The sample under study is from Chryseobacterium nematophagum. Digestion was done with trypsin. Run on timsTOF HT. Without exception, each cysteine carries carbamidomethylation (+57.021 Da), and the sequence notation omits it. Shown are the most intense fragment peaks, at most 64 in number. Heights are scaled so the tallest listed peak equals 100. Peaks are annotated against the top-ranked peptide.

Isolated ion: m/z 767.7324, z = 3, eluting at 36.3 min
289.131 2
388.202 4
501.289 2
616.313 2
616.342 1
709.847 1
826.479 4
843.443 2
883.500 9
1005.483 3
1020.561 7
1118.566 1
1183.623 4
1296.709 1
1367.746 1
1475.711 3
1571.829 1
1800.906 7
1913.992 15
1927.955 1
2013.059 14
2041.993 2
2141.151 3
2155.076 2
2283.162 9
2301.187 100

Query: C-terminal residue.
The residue is lysine (K).

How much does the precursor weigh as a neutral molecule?
A neutral mass of 2300.175 Da follows from (m/z − 1.00728) × 3.

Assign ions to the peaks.
289.131 b2
388.202 b3
501.289 b4
616.313 b5
616.342 y5
709.847 b12(2+)
826.479 y7
883.500 y8
1005.483 b9
1020.561 y9
1118.566 b10
1183.623 y10
1296.709 y11
1367.746 y12
1475.711 b13
1571.829 y14
1800.906 y16
1913.992 y17
1927.955 b17
2013.059 y18
2041.993 b18
2141.151 y19
2155.076 b19
2301.187 prec

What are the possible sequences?
CKVIDNGFAIYHGPINQNLK, probability 0.99

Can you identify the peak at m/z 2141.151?
m/z 2141.151 represents y19, namely the last 19 residues (KVIDNGFAIYHGPINQNLK), charge 1+.

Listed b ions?
b2, b3, b4, b5, b9, b10, b12, b13, b17, b18 and b19.

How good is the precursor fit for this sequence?
Theory gives m/z 767.7318; the error is then +0.8 ppm.